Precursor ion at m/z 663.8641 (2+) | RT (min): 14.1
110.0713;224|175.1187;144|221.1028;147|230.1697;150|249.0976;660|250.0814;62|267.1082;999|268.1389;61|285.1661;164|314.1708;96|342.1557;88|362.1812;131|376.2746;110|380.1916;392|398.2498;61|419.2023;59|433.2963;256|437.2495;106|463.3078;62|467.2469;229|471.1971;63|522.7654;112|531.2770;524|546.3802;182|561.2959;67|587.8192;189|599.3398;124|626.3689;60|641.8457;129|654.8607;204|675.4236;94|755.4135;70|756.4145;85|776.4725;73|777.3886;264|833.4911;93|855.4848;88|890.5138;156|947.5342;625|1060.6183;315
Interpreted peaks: 110.0713 -> immonium H, 230.1697 -> intact tag, 249.0976 -> b2-H2O, 267.1082 -> b2, 362.1812 -> b3-H2O, 376.2746 -> y1, 380.1916 -> b3, 419.2023 -> b4-H2O, 433.2963 -> y2, 437.2495 -> y7-NH3(2+), 546.3802 -> y3, 599.3398 -> y10(2+), 654.8607 -> prec-H2O(2+), 675.4236 -> y4, 776.4725 -> y5, 833.4911 -> y6, 890.5138 -> y7, 947.5342 -> y8, 1060.6183 -> y9
Candidate sequences:
* EHIGGGTELGK[TMT6plex] (very strong, 99%)
Chemical formula: C54[13C]4H96N15[15N]O19 | Theoretical neutral mass: 1325.7142 Da | Precursor error: -0.4 ppm | Intensity explained: 64% | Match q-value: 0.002 | Species: Oceanidesulfovibrio marinus | Measured neutral mass: 1325.714 Da | Order not shown by the fragments: none

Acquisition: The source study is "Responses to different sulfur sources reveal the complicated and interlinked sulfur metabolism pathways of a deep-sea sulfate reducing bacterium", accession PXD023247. Sample source (organism): Oceanidesulfovibrio marinus. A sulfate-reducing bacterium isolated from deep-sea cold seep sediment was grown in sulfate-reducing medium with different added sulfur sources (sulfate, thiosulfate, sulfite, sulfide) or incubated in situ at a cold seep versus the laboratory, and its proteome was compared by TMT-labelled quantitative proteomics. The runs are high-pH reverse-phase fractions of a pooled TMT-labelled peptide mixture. The proteins had been digested by trypsin. Acquisition: HCD on Q Exactive Plus.